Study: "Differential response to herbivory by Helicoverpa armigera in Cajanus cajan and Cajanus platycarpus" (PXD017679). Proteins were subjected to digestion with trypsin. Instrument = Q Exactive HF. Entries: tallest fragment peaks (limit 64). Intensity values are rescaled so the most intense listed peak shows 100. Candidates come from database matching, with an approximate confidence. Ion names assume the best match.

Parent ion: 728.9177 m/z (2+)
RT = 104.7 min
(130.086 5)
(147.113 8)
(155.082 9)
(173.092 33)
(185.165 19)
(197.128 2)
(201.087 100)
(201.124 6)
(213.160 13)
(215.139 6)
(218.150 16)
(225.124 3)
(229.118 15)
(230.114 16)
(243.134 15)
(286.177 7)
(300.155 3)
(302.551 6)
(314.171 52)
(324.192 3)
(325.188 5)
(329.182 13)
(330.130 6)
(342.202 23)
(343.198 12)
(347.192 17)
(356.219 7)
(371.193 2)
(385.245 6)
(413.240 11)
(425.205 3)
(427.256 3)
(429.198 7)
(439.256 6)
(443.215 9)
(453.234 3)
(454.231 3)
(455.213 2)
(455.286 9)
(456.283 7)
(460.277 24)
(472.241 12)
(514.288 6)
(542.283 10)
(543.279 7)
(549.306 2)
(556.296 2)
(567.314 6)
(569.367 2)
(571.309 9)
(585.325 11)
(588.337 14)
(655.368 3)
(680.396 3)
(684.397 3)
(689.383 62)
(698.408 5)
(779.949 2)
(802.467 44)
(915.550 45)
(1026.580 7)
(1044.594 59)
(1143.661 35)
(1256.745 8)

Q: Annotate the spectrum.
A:
y1-NH3	130.086
y1	147.113
a2	173.092
int(IV-CO)	185.165
int(IT-H2O)	197.128
b2	201.087
y2-NH3	201.124
int(IV)	213.160
int(IT)	215.139
y2	218.150
int(EI-H2O)	225.124
int(VE)	229.118
int(TQ)	230.114
int(EI)	243.134
a3	286.177
b3	314.171
int(EIV-H2O)	324.192
int(ITQ-H2O)	325.188
y3-H2O	329.182
int(EIV)	342.202
int(ITQ)	343.198
y3	347.192
int(ELI)	356.219
int(QLE)	371.193
a4	385.245
b4	413.240
int(IVEL)	455.286
int(LITQ)	456.283
y4	460.277
int(TQLE)	472.241
y9-NH3(2+)	514.288
b5	542.283
y5-NH3	571.309
y5	588.337
b6	655.368
y12-H2O(2+)	684.397
y6	689.383
y7	802.467
y8	915.550
y9-H2O	1026.580
y9	1044.594
y10	1143.661
y11	1256.745

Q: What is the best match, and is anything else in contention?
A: AEIVELITQLEAK
Confidence: near certain
Other possibilities: nothing close